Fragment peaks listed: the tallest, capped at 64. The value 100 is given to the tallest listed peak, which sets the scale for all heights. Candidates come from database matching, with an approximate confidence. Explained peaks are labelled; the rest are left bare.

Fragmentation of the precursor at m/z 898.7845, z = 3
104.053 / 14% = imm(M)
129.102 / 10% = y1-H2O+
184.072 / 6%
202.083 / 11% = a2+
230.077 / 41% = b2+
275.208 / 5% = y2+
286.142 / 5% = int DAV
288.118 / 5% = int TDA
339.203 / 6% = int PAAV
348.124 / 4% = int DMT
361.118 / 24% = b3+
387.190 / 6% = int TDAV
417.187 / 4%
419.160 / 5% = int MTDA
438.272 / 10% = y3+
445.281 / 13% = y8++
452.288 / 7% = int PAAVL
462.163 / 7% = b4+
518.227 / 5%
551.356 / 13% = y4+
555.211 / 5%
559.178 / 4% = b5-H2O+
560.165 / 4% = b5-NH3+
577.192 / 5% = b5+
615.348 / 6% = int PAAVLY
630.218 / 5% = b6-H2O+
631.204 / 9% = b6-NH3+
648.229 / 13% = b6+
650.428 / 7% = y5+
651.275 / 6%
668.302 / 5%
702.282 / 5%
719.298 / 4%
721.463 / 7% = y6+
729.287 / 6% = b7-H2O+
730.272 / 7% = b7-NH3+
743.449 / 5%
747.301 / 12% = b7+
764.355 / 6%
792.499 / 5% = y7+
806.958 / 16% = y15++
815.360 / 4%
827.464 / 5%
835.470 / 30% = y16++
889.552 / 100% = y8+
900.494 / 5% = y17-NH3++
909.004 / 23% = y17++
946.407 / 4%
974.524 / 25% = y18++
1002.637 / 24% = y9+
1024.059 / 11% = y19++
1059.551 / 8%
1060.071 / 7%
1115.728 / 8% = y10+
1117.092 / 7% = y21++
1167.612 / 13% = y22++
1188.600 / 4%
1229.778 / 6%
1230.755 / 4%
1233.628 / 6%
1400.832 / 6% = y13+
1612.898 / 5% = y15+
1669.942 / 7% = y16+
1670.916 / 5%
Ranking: {"NDMTDAVMFGPDGNNLLPAAVLYKK": "99%"}
Elemental formula: C119H188N30O37S2; Bonds covered: 19 of 24; Source protein: Nicotinamide mononucleotide adenylyltransferase (Celly_2735, F0RAI9); Organism: Cellulophaga lytica

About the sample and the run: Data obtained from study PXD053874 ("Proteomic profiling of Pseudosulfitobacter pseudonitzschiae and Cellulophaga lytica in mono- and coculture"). Species in the dataset: Cellulophaga lytica and Pseudosulfitobacter pseudonitzschiae. Conditions of this sample: material: cells from agar colonies; medium: RMAR agar (1.2% agar). Cleavage enzyme: trypsin. Fragmentation: HCD; instrument: Orbitrap Exploris 480.